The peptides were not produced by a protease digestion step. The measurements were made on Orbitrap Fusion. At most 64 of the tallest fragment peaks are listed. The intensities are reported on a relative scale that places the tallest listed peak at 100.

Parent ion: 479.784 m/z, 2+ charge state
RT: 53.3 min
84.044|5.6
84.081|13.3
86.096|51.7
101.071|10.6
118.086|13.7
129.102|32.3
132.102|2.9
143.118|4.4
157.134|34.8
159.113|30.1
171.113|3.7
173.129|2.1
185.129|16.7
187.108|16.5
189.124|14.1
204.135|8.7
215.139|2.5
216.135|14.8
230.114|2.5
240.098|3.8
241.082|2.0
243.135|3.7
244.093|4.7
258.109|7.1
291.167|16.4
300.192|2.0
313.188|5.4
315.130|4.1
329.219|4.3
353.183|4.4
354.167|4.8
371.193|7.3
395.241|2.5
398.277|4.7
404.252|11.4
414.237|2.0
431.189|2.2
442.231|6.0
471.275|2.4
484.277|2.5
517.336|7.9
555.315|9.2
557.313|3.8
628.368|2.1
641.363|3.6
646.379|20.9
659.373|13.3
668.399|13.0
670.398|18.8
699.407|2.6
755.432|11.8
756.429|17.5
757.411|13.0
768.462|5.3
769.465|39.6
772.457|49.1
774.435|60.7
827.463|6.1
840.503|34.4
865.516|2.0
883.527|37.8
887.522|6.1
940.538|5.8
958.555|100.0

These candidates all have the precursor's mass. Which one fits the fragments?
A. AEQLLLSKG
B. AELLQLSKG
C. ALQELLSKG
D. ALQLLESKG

Choice C, ALQELLSKG. b and y ions matched in the spectrum: 10 for A, 8 for B, 14 for C and 10 for D.

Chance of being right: 0.99
Peak labels:
- 204.135: y2
- 291.167: y3
- 404.252: y4
- 517.336: y5
- 646.379: y6
- 774.435: y7
- 887.522: y8
- 185.129: b2
- 313.188: b3
- 442.231: b4
- 555.315: b5
- 668.399: b6
- 755.432: b7
- 883.527: b8
- 187.108: y2-NH3
- 628.368: y6-H2O
- 756.429: y7-H2O
- 757.411: y7-NH3
- 865.516: b8-H2O
- 157.134: a2
- 414.237: a4
- 471.275: prec-NH3++
- 958.555: prec
- 215.139: internal-EL-CO
- 216.135: internal-SK
- 230.114: internal-QE-CO
- 240.098: internal-QE-H2O
- 243.135: internal-EL
- 258.109: internal-QE
- 329.219: internal-LSK
- 353.183: internal-LQE-H2O
- 371.193: internal-LQE
- 484.277: internal-LQEL
- 84.044: imm E-H2O
- 84.081: imm K-NH3
- 86.096: imm L/I
- 101.071: imm Q